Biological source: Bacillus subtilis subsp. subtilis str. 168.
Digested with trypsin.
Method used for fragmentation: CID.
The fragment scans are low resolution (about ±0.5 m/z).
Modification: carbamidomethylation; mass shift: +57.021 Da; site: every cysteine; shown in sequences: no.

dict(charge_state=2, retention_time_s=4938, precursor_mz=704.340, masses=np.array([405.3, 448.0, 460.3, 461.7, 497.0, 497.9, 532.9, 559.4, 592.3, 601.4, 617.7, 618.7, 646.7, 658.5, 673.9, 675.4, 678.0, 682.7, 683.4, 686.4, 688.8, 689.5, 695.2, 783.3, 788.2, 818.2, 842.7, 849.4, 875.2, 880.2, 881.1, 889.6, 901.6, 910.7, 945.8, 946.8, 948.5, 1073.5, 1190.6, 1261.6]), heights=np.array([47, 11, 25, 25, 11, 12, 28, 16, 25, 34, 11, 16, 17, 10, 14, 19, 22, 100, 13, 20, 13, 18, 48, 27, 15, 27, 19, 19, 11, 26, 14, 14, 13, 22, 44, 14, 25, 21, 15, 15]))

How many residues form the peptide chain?
Length: 12 residues.

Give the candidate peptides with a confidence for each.
1. (carb)-YQDGDQVVEIAK: 90%

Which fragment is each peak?
y4 460.3
y5 559.4
y11(2+) 601.4
y6 658.5
prec-H2O(2+) 695.2
b7 849.4
y8 901.6
b8 948.5
y10 1073.5
b10 1190.6
b11 1261.6